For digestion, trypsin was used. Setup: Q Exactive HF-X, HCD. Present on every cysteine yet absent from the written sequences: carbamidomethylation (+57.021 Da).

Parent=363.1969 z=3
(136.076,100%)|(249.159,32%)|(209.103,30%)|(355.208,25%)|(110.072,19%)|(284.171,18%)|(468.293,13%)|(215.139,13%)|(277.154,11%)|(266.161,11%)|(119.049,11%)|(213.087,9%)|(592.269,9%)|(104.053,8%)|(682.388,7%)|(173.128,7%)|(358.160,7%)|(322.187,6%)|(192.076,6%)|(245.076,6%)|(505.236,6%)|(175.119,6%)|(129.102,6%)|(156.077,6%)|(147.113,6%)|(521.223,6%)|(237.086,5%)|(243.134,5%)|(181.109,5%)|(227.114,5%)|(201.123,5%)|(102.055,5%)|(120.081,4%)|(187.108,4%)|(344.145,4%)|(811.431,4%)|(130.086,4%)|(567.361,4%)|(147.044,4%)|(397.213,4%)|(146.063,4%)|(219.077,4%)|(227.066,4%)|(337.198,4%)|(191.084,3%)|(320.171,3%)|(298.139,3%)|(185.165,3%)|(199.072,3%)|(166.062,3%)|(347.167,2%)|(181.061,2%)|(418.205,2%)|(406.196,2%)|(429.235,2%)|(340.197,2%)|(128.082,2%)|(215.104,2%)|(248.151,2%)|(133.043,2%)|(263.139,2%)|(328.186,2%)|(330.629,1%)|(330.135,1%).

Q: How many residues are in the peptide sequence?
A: Residue count: 9.

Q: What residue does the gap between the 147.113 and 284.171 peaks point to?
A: The two peaks differ by 137.058; this matches histidine (H), residue mass 137.059.

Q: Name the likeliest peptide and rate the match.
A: YLEDVIAHK, 99%

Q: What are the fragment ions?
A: immonium Y 136.08 | a2 249.16 | int. AH 209.10 | y3 355.21 | immonium H 110.07 | y2 284.17 | y4 468.29 | int. LE-CO 215.14 | b2 277.15 | y2-H2O 266.16 | y6 682.39 | int. LED 358.16 | int. IAH 322.19 | int. ED 245.08 | y1-H2O 129.10 | y1 147.11 | b4 521.22 | int. LE 243.13 | int. AH-CO 181.11 | immonium E 102.06 | int. DV-CO 187.11 | int. EDV 344.15 | y7 811.43 | y1-NH3 130.09 | y5 567.36 | y7-H2O 2+ 397.21 | int. ED-H2O 227.07 | y3-H2O 337.20 | b3 406.20 | int. DV 215.10 | int. DVI 328.19

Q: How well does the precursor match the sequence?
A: The error is -1.9 ppm relative to the theoretical m/z of 363.1976.

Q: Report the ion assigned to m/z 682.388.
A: m/z 682.388 = y6; the last 6 residues (DVIAHK), charge 1+.